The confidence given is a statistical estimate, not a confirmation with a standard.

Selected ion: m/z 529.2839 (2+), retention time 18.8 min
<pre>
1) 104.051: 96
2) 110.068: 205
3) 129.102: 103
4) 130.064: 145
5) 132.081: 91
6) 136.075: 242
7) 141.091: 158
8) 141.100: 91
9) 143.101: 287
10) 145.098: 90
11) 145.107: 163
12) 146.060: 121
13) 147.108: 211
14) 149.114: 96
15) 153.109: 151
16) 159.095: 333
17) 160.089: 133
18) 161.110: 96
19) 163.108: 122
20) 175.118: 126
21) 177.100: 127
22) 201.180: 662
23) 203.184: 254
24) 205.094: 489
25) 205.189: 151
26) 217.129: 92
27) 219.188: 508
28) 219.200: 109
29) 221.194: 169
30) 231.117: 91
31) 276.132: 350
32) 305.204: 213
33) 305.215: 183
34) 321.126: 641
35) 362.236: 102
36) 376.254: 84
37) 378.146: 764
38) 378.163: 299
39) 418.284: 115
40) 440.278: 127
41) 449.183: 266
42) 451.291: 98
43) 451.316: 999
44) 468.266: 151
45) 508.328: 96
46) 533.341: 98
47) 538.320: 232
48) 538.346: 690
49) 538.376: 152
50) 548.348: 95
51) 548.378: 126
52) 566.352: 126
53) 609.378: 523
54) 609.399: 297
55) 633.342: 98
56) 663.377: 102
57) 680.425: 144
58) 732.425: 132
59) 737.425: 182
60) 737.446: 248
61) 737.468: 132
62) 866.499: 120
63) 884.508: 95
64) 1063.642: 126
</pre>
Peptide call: [Acetyl]-MFGAASK[iTRAQ8plex]
Confidence in the match: almost certain, 99%
Elemental formula: C40[13C]7H76N11[15N]O13S | Theoretical neutral mass: 1056.5581 Da | Matched intensity: 36% | Cleavages seen: 6 of 6 | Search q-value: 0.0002 | Protein match: Uncharacterized protein (DS421_19g665770, A0A6B9VBK0) | Organism: Arachis hypogaea | Observed mass: 1056.553 Da
Explained peaks: 451.316 -> y1+, 538.346 -> y2+, 609.378 -> y3+, 680.425 -> y4+, 737.446 -> y5+, 884.508 -> y6+, 321.126 -> b2+, 378.146 -> b3+, 449.183 -> b4+, 866.499 -> y6-H2O+, 146.060 -> a1+, 276.132 -> internal-FGA, 104.051 -> imm(M)

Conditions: organism=Arachis hypogaea. Sample conditions: run type: fraction series; material: shell; extract: high-pH reversed-phase peptide fraction; itraq channels: mixed treatment conditions. Proteins were subjected to digestion with trypsin. The data come from TripleTOF 5600.